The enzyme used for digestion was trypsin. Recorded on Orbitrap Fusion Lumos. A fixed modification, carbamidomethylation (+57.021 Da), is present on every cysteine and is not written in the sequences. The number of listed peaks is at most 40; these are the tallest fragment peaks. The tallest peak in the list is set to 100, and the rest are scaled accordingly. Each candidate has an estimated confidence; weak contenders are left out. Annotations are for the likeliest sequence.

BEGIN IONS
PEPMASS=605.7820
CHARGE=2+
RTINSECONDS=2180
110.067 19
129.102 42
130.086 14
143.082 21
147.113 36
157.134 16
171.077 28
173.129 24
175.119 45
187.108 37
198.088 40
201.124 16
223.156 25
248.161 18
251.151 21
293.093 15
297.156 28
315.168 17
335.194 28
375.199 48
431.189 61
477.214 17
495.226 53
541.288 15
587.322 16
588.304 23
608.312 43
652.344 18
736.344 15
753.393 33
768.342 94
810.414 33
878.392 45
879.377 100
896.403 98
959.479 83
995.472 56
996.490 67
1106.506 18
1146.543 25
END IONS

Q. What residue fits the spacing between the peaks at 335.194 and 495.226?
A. The match is cysteine (C) with carbamidomethylation: gap 160.032, residue mass 160.031.

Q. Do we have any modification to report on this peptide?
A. The answer is no.

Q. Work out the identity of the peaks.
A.
- y1, 147.113
- y2, 248.161
- y3, 335.194
- y4, 495.226
- y5, 608.312
- y6, 768.342
- y7, 896.403
- y8, 995.472
- b3, 315.168
- y1-H2O, 129.102
- y1-NH3, 130.086
- y4-H2O, 477.214
- y7-H2O, 878.392
- y7-NH3, 879.377
- b2-H2O, 198.088
- b3-H2O, 297.156
- internal TV-CO, 173.129
- internal TV, 201.124

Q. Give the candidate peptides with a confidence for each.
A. NTVQCLCSTK
P(correct): 99%

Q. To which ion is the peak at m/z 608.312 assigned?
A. It is y5 at m/z 608.312: the last 5 residues (LCSTK), charge 1+.

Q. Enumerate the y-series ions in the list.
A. y1, y2, y3, y4, y5, y6, y7 and y8.

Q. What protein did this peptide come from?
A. DUF4776 domain-containing protein (g.28630, A0A1B6FYN2, Cuerna arida), residues 18 to 27.